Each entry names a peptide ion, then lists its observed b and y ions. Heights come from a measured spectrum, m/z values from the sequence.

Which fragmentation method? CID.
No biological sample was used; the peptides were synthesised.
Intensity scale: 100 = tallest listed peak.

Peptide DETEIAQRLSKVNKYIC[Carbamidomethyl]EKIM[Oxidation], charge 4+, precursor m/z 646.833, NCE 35
peak 204.1198 1 <y3^2+>
peak 245.0768 22 <b2>
peak 279.1373 6 <y2>
peak 346.1245 7 <b3>
peak 348.6564 3 <y5^2+>
peak 367.5208 1 <y8^3+>
peak 405.1984 4 <y6^2+>
peak 405.5351 4 <y9^3+>
peak 407.2323 5 <y3>
peak 424.5579 1 <b11^3+>
peak 438.5579 2 <y10^3+>
peak 457.5807 15 <b12^3+>
peak 472.2276 6 <b8^2+>
peak 475.1671 11 <b4>
peak 481.2563 4 <y11^3+>
peak 486.7301 5 <y7^2+>
peak 495.5950 2 <b13^3+>
peak 510.2669 6 <y12^3+>
peak 528.7697 8 <b9^2+>
peak 536.2748 8 <y4>
peak 538.2933 3 <b14^3+>
peak 547.9616 5 <y13^3+>
peak 550.7776 5 <y8^2+>
peak 572.2856 25 <b10^2+>
peak 588.2512 11 <b5>
peak 599.9953 18 <y14^3+>
peak 607.7990 14 <y9^2+>
peak 630.3424 8 <b16^3+>
peak 636.3331 5 <b11^2+>
peak 657.3333 11 <y10^2+>
peak 659.2883 2 <b6>
peak 685.8674 11 <b12^2+>
peak 696.3055 29 <y5>
peak 704.0552 92 <y17^3+>
peak 721.3807 16 <y11^2+>
peak 742.8888 5 <b13^2+>
peak 747.0694 100 <y18^3+>
peak 764.8967 21 <y12^2+>
peak 769.3985 7 <b19^3+>
peak 787.3469 9 <b7>
peak 806.9363 34 <b14^2+>
peak 807.0932 34 <b20^3+>
peak 809.3896 25 <y6>
peak 821.4388 17 <y13^2+>
peak 823.7662 15 <y20^3+>
peak 888.4680 7 <b15^2+>
peak 899.4893 5 <y14^2+>
peak 943.4479 4 <b8>
peak 963.5186 1 <y15^2+>
peak 972.4529 15 <y7>
peak 1055.5792 2 <y17^2+>
peak 1056.5320 4 <b9>
peak 1089.5466 1 <b18^2+>
peak 1100.5479 1 <y8>
peak 1143.5641 7 <b10>
peak 1153.5941 1 <b19^2+>
peak 1170.6244 1 <y19^2+>
peak 1214.5908 1 <y9>
peak 1271.6591 1 <b11>
peak 1313.6592 1 <y10>
peak 1484.7704 1 <b13>
peak 1528.7863 1 <y12>
peak 1612.8654 1 <b14>

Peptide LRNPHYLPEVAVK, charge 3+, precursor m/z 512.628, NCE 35
peak 147.1128 1 <y1>
peak 159.1128 1 <y3^2+>
peak 241.1477 1 <b4^2+>
peak 246.1812 3 <y2>
peak 270.1924 2 <b2>
peak 273.1683 1 <y5^2+>
peak 309.6772 29 <b5^2+>
peak 317.2183 2 <y3>
peak 321.6947 11 <y6^2+>
peak 378.2367 3 <y7^2+>
peak 384.2354 6 <b3>
peak 391.2088 94 <b6^2+>
peak 416.2867 13 <y4>
peak 447.7509 63 <b7^2+>
peak 481.2881 5 <b4>
peak 496.2773 8 <b8^2+>
peak 528.2979 2 <y9^2+>
peak 545.3293 2 <y5>
peak 560.7985 9 <b9^2+>
peak 576.8242 5 <y10^2+>
peak 610.3328 19 <b10^2+>
peak 618.3470 27 <b5>
peak 642.3821 100 <y6>
peak 645.8513 35 <b11^2+>
peak 695.3855 9 <b12^2+>
peak 755.4662 29 <y7>
peak 781.4104 6 <b6>
peak 894.4944 12 <b7>
peak 918.5295 21 <y8>
peak 991.5472 1 <b8>
peak 1055.5884 1 <y9>
peak 1120.5898 1 <b9>
peak 1152.6411 1 <y10>
peak 1290.6953 1 <b11>

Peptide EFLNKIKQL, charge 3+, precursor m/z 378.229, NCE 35
peak 132.1019 9 <y1>
peak 194.6314 1 <y3^2+>
peak 251.1734 1 <y4^2+>
peak 260.1605 2 <y2>
peak 277.1183 1 <b2>
peak 315.2209 10 <y5^2+>
peak 316.6738 1 <b5^2+>
peak 372.2423 100 <y6^2+>
peak 388.2554 24 <y3>
peak 390.2024 1 <b3>
peak 428.7844 28 <y7^2+>
peak 437.2633 1 <b7^2+>
peak 501.2926 9 <b8^2+>
peak 501.3395 9 <y4>
peak 502.3186 3 <y8^2+>
peak 504.2453 1 <b4>
peak 629.4344 1 <y5>
peak 632.3402 1 <b5>
peak 743.4774 1 <y6>
peak 745.4243 1 <b6>
peak 856.5615 10 <y7>
peak 873.5193 1 <b7>

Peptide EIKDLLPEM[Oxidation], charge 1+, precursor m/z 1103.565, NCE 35
peak 371.2289 1 <b3>
peak 392.1486 30 <y3>
peak 486.2558 4 <b4>
peak 505.2327 13 <y4>
peak 599.3399 8 <b5>
peak 618.3167 1 <y5>
peak 712.4240 100 <b6>
peak 733.3437 1 <y6>
peak 809.4767 2 <b7>
peak 861.4387 9 <y7>
peak 938.5193 17 <b8>
peak 974.5227 6 <y8>

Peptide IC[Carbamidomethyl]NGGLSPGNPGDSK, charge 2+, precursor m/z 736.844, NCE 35
peak 234.1448 4 <y2>
peak 274.1220 7 <b2>
peak 349.1718 1 <y3>
peak 386.1852 1 <y8^2+>
peak 388.1649 2 <b3>
peak 406.1932 1 <y4>
peak 445.1864 2 <b4>
peak 486.2433 3 <y10^2+>
peak 502.2079 3 <b5>
peak 503.2460 60 <y5>
peak 543.2647 1 <y12^2+>
peak 600.2862 2 <y13^2+>
peak 615.2919 11 <b6>
peak 617.2889 4 <y6>
peak 674.3104 8 <y7>
peak 680.3015 9 <y14^2+>
peak 702.3239 14 <b7>
peak 771.3632 100 <y8>
peak 799.3767 1 <b8>
peak 856.3982 2 <b9>
peak 858.3952 67 <y9>
peak 970.4411 32 <b10>
peak 971.4792 18 <y10>
peak 1028.5007 8 <y11>
peak 1067.4939 1 <b11>
peak 1085.5222 11 <y12>
peak 1124.5153 1 <b12>
peak 1199.5651 25 <y13>
peak 1239.5422 11 <b13>
peak 1326.5743 1 <b14>
peak 1359.5957 1 <y14>

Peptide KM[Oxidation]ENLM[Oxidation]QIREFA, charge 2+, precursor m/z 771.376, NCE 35
peak 237.1234 1 <y2>
peak 276.1376 2 <b2>
peak 366.1660 5 <y3>
peak 382.2085 2 <y6^2+>
peak 390.1750 3 <b6^2+>
peak 405.1802 5 <b3>
peak 454.2043 9 <b7^2+>
peak 512.2682 9 <y8^2+>
peak 519.2231 4 <b4>
peak 522.2671 21 <y4>
peak 569.2897 44 <y9^2+>
peak 588.7968 6 <b9^2+>
peak 632.3073 8 <b5>
peak 635.3511 11 <y5>
peak 653.3181 14 <b10^2+>
peak 707.3287 99 <y11^2+>
peak 726.8524 100 <b11^2+>
peak 763.4097 38 <y6>
peak 779.3427 2 <b6>
peak 907.4012 2 <b7>
peak 910.4451 7 <y7>
peak 1020.4853 6 <b8>
peak 1023.5292 5 <y8>
peak 1137.5721 6 <y9>
peak 1176.5864 2 <b9>
peak 1266.6147 8 <y10>
peak 1305.6290 1 <b10>
peak 1413.6501 6 <y11>

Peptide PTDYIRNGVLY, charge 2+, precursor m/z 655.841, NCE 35
peak 182.0812 1 <y1>
peak 199.1077 2 <b2>
peak 295.1652 20 <y2>
peak 314.1347 10 <b3>
peak 361.2032 2 <y6^2+>
peak 373.6952 1 <b6^2+>
peak 394.2336 1 <y3>
peak 430.7167 2 <b7^2+>
peak 451.2551 1 <y4>
peak 459.2274 10 <b8^2+>
peak 477.1980 10 <b4>
peak 499.2769 1 <y8^2+>
peak 508.7616 44 <b9^2+>
peak 556.7904 40 <y9^2+>
peak 565.2980 100 <y5>
peak 565.3036 100 <b10^2+>
peak 590.2820 6 <b5>
peak 607.3142 1 <y10^2+>
peak 721.3992 20 <y6>
peak 746.3832 16 <b6>
peak 834.4832 13 <y7>
peak 860.4261 4 <b7>
peak 917.4476 5 <b8>
peak 997.5466 9 <y8>
peak 1016.5160 64 <b9>
peak 1112.5735 18 <y9>
peak 1129.6000 55 <b10>
peak 1213.6212 4 <y10>

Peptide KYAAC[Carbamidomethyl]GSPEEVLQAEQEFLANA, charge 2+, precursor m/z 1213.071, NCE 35
peak 363.2027 3 <b3>
peak 388.2191 10 <y4>
peak 434.2398 13 <b4>
peak 535.2875 18 <y5>
peak 594.2704 14 <b5>
peak 651.2919 11 <b6>
peak 653.3108 4 <b12^2+>
peak 664.3301 10 <y6>
peak 717.3401 8 <b13^2+>
peak 738.3239 79 <b7>
peak 792.3887 25 <y7>
peak 817.3799 6 <b15^2+>
peak 835.3767 6 <b8>
peak 921.4312 24 <y8>
peak 945.9305 10 <b17^2+>
peak 964.4193 34 <b9>
peak 992.4683 31 <y9>
peak 1019.4648 9 <b18^2+>
peak 1076.0068 21 <b19^2+>
peak 1093.4619 39 <b10>
peak 1120.5270 46 <y10>
peak 1192.5303 74 <b11>
peak 1233.6110 26 <y11>
peak 1305.6144 100 <b12>
peak 1332.6794 7 <y12>
peak 1433.6730 84 <b13>
peak 1461.7220 4 <y13>
peak 1504.7101 53 <b14>
peak 1590.7646 1 <y14>
peak 1633.7527 35 <b15>
peak 1687.8174 29 <y15>
peak 1761.8113 14 <b16>
peak 1774.8494 3 <y16>
peak 1831.8708 4 <y17>
peak 1890.8538 16 <b17>
peak 1991.9015 3 <y18>